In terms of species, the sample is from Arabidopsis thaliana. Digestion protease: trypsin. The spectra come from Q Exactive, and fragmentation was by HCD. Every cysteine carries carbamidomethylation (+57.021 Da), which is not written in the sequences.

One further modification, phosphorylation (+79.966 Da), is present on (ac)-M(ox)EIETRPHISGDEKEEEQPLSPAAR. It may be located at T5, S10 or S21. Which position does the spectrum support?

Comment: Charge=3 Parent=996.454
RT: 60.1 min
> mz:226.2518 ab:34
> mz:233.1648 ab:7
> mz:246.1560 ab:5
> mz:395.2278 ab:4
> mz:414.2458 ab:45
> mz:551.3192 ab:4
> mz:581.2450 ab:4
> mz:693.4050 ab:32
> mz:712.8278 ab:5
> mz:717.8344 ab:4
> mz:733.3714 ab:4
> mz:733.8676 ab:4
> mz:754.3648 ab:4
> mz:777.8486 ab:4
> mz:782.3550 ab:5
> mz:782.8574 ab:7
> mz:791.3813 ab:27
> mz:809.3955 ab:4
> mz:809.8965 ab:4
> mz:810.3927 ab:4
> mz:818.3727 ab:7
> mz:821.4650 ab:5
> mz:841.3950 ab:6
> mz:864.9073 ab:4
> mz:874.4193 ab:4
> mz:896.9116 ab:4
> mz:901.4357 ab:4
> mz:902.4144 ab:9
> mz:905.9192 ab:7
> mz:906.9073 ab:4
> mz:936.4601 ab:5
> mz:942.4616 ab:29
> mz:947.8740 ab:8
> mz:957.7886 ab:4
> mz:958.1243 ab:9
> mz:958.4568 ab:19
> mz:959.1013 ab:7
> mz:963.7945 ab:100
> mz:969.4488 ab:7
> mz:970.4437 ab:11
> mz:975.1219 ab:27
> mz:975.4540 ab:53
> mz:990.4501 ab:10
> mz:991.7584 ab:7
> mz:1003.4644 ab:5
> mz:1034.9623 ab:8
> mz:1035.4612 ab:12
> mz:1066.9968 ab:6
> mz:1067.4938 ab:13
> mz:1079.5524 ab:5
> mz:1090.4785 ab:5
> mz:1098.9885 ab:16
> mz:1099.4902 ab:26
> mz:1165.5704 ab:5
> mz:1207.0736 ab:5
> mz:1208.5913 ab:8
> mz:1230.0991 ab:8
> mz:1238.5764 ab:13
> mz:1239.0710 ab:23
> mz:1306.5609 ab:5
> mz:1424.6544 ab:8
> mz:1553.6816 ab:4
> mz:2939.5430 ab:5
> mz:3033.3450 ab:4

Localization to S21 is in line with b16++ at 970.4437, b18++ at 1098.9885 and b12 at 1424.6544; localization to S10 is not. Looking at b16++ at 970.4437, b18++ at 1098.9885 and b12 at 1424.6544, the match is with S21, not with T5. The site turns out to be S21: (ac)-M(ox)EIETRPHISGDEKEEEQPLS(ph)PAAR.

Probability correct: 0.99
Assigned peaks: 246.16 is y2, 414.25 is y4, 581.25 is y5, 791.38 is y7, 1306.56 is y11, 717.83 is y12++, 782.36 is y13++, 818.37 is b6, 1165.57 is b9, 1424.65 is b12, 712.83 is b12++, 1553.68 is b13, 841.40 is b14++, 905.92 is b15++, 970.44 is b16++, 1034.96 is b17++, 1098.99 is b18++, 693.41 is y7-H3PO4, 821.47 is y8-H3PO4, 901.44 is y8-H2O, 902.41 is y8-NH3, 1079.55 is y10-H3PO4, 1208.59 is y11-H3PO4, 733.37 is y13-H3PO4++, 1035.46 is b8-NH3, 896.91 is b15-H2O++, 1090.48 is b18-NH3++, 1238.58 is b21-H3PO4++, 963.79 is parent-H3PO4+++, 975.12 is parent-CH4SO+++, 990.45 is parent-H2O+++, 733.87 is y13-H3PO4++ isotope, 782.86 is y13++ isotope, 975.45 is parent-CH4SO+++ isotope, 1099.49 is b18++ isotope, 1239.07 is b21-H3PO4++ isotope